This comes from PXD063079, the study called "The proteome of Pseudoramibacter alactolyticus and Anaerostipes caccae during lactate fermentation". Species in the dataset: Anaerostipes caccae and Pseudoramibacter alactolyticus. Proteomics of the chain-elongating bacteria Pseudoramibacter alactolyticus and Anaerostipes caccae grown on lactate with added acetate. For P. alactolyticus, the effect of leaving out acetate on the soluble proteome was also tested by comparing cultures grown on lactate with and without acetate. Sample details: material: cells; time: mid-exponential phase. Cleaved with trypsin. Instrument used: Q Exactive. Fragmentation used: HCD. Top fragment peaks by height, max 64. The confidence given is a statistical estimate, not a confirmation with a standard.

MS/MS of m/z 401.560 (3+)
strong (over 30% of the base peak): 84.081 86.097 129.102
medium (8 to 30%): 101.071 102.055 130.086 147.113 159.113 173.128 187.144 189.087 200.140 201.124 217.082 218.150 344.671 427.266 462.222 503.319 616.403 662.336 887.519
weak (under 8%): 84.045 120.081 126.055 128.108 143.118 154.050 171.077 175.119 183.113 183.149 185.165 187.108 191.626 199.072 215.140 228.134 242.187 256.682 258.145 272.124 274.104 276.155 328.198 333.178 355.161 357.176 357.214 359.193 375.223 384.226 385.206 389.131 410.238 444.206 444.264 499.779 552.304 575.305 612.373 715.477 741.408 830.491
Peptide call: VSEGDVIKVEK (confidence 99%)
Mods: none
Calculated mass: 1201.6554 Da
Backbone bonds with an ion: 10 of 10
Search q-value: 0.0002
Protein match: Large ribosomal subunit protein bL21 (rplU, B0MCC4)
Position in protein: 14-24
Protein's organism: Anaerostipes caccae
Precursor neutral mass: 1201.658 Da
Residues whose order the peaks leave open: none
Labelled peaks: 147.11 [y1 +K], 276.16 [y2 +E], 375.22 [y3 +V], 503.32 [y4 +K], 616.40 [y5 +I], 715.48 [y6 +V], 830.49 [y7 +D], 887.52 [y8 +G], 444.26 [y8^2], 552.30 [y10^2 +SE], 187.11 [b2 +VS], 129.10 [y1-H2O], 130.09 [y1-NH3], 258.15 [y2-H2O], 357.21 [y3-H2O], 499.78 [y9-H2O^2], 355.16 [b4-H2O], 159.11 [a2], 272.12 [int GDV], 274.10 [int SEG], 385.21 [int GDVI], 389.13 [int SEGD], 84.05 [Imm-E-H2O], 84.08 [Imm-K-NH3], 86.10 [Imm-L/I], 102.06 [Imm-E]